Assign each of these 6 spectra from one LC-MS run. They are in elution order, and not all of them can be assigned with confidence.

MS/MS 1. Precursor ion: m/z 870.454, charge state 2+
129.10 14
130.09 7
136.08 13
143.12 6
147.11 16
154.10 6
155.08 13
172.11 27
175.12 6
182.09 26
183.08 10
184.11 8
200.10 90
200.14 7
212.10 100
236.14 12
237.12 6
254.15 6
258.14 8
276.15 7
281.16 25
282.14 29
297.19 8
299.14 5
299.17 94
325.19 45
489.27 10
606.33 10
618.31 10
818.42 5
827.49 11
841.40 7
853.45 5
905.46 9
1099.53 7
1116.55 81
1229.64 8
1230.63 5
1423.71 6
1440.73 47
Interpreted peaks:
129.10,y(1)-H2O
130.09,y(1)-NH3
147.11,y(1)
172.11,a(2)
182.09,b(2)-H2O
183.08,b(2)-NH3
184.11,int(PN-CO)
200.10,b(2)
212.10,int(PN)
258.14,y(2)-H2O
276.15,y(2)
281.16,b(3)-H2O
282.14,b(3)-NH3
299.14,int(PNS)
299.17,b(3)
325.19,int(PNL)
489.27,y(4)
606.33,b(6)-NH3
618.31,y(5)
818.42,y(7)
905.46,y(8)
1099.53,y(10)-NH3
1116.55,y(10)
1229.64,y(11)
1423.71,y(13)-NH3
1440.73,y(13)
Leading candidate: QAVPNLPNSSIENVEK picked at isotope +1, 99%

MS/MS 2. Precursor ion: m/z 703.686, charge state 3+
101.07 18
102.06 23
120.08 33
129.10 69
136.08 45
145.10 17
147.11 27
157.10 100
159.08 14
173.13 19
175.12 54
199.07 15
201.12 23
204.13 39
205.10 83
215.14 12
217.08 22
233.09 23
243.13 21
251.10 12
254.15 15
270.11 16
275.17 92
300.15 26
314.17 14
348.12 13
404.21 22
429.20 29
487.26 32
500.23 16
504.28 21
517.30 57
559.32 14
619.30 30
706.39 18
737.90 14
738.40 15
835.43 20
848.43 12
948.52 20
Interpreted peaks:
102.06,immonium E
120.08,immonium F
175.12,y(1)
205.10,a(2)
233.09,b(2)
348.12,b(3)
559.32,y(5)
706.39,y(6)
737.90,y(13)++
738.40,y(13)++ M+1
835.43,y(7)
948.52,y(8)
Leading candidate: TMDTANPTAEKLEFGVVER picked at isotope +1, 90%

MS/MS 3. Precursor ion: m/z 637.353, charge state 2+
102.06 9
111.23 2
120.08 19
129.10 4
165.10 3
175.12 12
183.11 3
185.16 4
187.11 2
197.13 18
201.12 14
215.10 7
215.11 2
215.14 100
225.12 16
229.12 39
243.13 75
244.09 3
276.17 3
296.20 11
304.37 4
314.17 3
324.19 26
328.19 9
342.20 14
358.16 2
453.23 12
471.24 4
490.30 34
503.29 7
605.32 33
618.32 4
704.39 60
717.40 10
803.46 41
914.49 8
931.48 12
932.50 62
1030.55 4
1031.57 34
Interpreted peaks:
102.06,a(1)
175.12,y(1)
187.11,int(VD-CO)
201.12,int(ID-CO)
215.10,int(VD)
215.14,a(2)
225.12,b(2)-H2O
229.12,int(ID)
243.13,b(2)
276.17,y(2)
314.17,int(VDV)
324.19,b(3)-H2O
328.19,int(LVD)
342.20,b(3)
490.30,y(4)
605.32,y(5)
914.49,y(8)-H2O
932.50,y(8)
1031.57,y(9)
Leading candidate: ELVDVIDTITR, 85%

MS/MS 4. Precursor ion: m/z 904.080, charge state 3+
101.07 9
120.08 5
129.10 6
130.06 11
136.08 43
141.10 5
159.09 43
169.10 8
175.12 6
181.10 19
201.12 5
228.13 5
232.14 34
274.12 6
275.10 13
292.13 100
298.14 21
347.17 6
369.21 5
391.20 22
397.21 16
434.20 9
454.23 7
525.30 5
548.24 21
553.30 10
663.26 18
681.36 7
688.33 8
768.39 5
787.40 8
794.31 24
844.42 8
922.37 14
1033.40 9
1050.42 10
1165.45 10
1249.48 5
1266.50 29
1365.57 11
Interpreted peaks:
101.07,immonium Q
136.08,immonium Y
141.10,int(PA-CO)
159.09,immonium W
169.10,int(PA)
175.12,y(1)
201.12,int(VT)
228.13,int(QV)
232.14,y(2)
274.12,b(2)-H2O
275.10,b(2)-NH3
292.13,b(2)
298.14,int(PAE)
347.17,y(3)
391.20,b(3)
397.21,int(VPAE)
434.20,y(4)
454.23,int(PAEVG)
548.24,y(5)
553.30,int(PAEVGV)
663.26,y(6)
688.33,b(6)
787.40,b(7)
794.31,y(7)
844.42,b(8)
922.37,y(8)
1033.40,y(9)-NH3
1050.42,y(9)
1165.45,y(10)
1249.48,y(11)-NH3
1266.50,y(11)
1365.57,y(12)
Leading candidate: YQVPAEVGVQSWVTDQQMDNSDGR picked at isotope +1, 99%

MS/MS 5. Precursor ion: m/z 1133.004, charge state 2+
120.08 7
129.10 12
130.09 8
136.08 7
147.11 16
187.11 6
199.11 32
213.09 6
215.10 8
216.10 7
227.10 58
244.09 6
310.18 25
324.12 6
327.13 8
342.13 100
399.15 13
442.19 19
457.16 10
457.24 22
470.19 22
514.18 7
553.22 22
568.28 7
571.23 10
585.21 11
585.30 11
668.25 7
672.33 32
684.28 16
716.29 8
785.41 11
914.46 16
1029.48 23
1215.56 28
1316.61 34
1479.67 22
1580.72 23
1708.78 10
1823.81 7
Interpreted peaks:
120.08,immonium F
129.10,y(1)-H2O
130.09,y(1)-NH3
136.08,immonium Y
147.11,y(1)
187.11,a(2)
199.11,int(PE-CO)
213.09,int(DP)
215.10,b(2)
216.10,int(SQ)
227.10,int(PE)
310.18,y(2)
324.12,int(DPE-H2O)
342.13,int(DPE)
399.15,int(PEDG)
457.16,int(DPED)
457.24,y(3)
571.23,int(PEDGTA)
585.30,y(4)
672.33,y(5)
785.41,y(6)
914.46,y(7)
1029.48,y(8)
1215.56,y(9)
1316.61,y(10)
1479.67,y(11)
1708.78,y(14)
1823.81,y(15)
Leading candidate: VDPEDGTAYTWDELSQFYK picked at isotope +1, 95%; else VDPEDGATYTWDELSQFYK picked at isotope +1, 5%
Two adjacent residues could be the other way round.

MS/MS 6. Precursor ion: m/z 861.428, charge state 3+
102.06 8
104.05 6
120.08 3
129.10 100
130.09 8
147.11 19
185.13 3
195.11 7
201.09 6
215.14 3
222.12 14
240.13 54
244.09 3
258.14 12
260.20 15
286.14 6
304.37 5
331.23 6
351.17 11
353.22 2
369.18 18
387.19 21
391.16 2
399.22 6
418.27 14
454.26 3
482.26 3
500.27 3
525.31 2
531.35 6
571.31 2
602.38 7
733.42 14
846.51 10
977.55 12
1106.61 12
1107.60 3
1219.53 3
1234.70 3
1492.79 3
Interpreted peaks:
102.06,a(1)
104.05,immonium M
120.08,immonium F
129.10,y(1)-H2O
130.09,y(1)-NH3
147.11,y(1)
185.13,int(LA)
201.09,int(AE)
240.13,b(2)-H2O
244.09,int(NE)
258.14,b(2)
260.20,y(2)
331.23,y(3)
369.18,b(3)-H2O
387.19,b(3)
418.27,y(4)
482.26,b(4)-H2O
500.27,b(4)
531.35,y(5)
571.31,b(5)
602.38,y(6)
1219.53,b(10)
Leading candidate: EKELAEFNEEEKEMLQ[Deamidated]ALSALK picked at isotope +2, 35%; else EKELAEFN[Deamidated]EEEKEMLQALSALK picked at isotope +2, 35%; else EKELAEFNEEEKEMLQALSALK picked at isotope +3, 15%
Deamidation and a 13C precursor both add about 1 Da.

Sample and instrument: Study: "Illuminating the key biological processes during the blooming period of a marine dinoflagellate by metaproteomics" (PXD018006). The specimen is from Prorocentrum donghaiense. Metaproteomic comparison of field-collected cells of the bloom-forming marine dinoflagellate Prorocentrum donghaiense at non-bloom, mid-bloom and late-bloom stages, asking how high biomass growth is sustained under low CO2 and inorganic nutrients. The deposited runs appear to be high-pH fractions of peptide samples. Conditions of this sample: material: cells (field phytoplankton); setting: coastal sea, dinoflagellate bloom area; extract: tryptic peptides, high-pH reversed-phase fraction. Cleavage enzyme: trypsin. Spectra were recorded on Q Exactive HF using HCD fragmentation.